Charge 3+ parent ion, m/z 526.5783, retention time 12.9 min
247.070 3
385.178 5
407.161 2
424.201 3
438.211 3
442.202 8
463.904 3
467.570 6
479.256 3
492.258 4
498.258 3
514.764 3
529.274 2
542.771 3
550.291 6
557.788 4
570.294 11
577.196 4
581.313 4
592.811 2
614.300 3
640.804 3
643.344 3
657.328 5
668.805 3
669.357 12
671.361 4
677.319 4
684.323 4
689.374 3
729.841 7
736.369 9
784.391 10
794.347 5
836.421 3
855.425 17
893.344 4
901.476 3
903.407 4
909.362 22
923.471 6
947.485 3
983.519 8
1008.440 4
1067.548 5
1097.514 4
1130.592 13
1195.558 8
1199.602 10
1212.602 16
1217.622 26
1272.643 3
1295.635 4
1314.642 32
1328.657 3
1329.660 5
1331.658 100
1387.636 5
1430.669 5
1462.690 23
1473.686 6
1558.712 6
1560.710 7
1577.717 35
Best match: DMNSFKADVKGHGAT
ID confidence: 0.99
Monoisotopic mass: 1576.7304 Da; Protein match: Inter-alpha-trypsin inhibitor heavy chain H3 (ITIH3, Q06033); Residues: 511-525; Organism: Homo sapiens; Precursor neutral mass: 1576.713 Da; Order not shown by the fragments: H12-G13
Assignments:
385.178  y4
442.202  y5
570.294  y6
669.357  y7
784.391  y8
855.425  y9
983.519  y10
492.258  y10^2
1130.592  y11
1217.622  y12
1331.658  y13
1462.690  y14
247.070  b2
794.347  b7
909.362  b8
1008.440  b9
1387.636  b13
729.841  b14^2
424.201  y5-H2O
1199.602  y12-H2O
1314.642  y13-NH3
657.328  y13-H2O^2
577.196  b5-H2O
1577.717  prec

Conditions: Derived from Homo sapiens. Recorded for this sample: material: pleural effusion cells; clinical group: epithelioid malignant pleural mesothelioma; extract: HLA class I peptides (W6/32 immunoprecipitation). No protease was added before measurement. Source instrument: Bruker Daltonics timsTOF series.